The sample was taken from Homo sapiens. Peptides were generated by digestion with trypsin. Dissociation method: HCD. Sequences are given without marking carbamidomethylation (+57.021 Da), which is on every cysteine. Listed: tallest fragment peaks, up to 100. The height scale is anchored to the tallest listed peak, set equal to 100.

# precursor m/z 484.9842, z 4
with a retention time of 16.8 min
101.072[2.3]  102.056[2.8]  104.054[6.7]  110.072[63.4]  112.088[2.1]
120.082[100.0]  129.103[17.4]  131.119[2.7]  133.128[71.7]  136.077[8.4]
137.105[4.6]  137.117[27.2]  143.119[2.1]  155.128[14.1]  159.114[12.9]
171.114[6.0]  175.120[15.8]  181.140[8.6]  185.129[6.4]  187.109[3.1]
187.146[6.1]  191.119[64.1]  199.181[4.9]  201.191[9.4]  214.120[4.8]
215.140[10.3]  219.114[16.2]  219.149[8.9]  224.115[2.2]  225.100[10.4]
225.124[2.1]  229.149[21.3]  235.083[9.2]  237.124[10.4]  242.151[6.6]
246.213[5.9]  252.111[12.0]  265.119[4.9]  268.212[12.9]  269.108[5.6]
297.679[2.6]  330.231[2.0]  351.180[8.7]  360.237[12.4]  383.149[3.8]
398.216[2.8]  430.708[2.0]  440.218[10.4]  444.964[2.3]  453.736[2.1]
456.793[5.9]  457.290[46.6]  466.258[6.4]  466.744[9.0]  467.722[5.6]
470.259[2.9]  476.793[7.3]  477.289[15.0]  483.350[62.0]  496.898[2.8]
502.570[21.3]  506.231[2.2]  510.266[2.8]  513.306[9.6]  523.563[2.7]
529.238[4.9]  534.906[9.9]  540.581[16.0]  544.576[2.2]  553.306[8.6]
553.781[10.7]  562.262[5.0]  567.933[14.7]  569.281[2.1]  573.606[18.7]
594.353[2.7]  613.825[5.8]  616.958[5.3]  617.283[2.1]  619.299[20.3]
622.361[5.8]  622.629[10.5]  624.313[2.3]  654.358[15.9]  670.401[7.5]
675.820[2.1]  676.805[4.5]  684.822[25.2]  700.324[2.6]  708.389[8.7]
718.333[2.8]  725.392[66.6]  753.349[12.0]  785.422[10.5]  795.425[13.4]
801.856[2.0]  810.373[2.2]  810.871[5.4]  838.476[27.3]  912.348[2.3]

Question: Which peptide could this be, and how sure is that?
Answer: AFVNHMMSSHSNHPGKR
P(correct): 99%
Alternative assignments: n/a

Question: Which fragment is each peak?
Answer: [(120.082, "immonium F"), (191.119, "a(2)"), (110.072, "immonium H"), (457.290, "y(4)"), (684.822, "y(12)²⁺"), (229.149, "y(4)²⁺"), (502.570, "y(13)³⁺"), (619.299, "y(11)²⁺"), (573.606, "y(15)³⁺"), (219.114, "b(2)"), (540.581, "y(14)³⁺"), (175.120, "y(1)"), (795.425, "y(7)"), (360.237, "y(3)"), (252.111, "internal NH"), (753.349, "y(13)²⁺"), (553.781, "y(10)²⁺"), (622.629, "y(16)³⁺"), (225.100, "internal SH"), (466.744, "y(8)²⁺"), (351.180, "internal VNH"), (708.389, "y(6)"), (104.054, "immonium M"), (269.108, "internal HM"), (214.120, "internal VN"), (383.149, "internal NHM"), (510.266, "y(9)²⁺"), (398.216, "y(7)²⁺"), (594.353, "y(5)"), (297.679, "y(5)²⁺"), (700.324, "b(6)"), (810.373, "y(14)²⁺"), (224.115, "internal NH-CO"), (112.088, "immonium R-NH3"), (569.281, "b(5)"), (675.820, "y(12)-H2O²⁺"), (801.856, "y(14)-NH3²⁺")]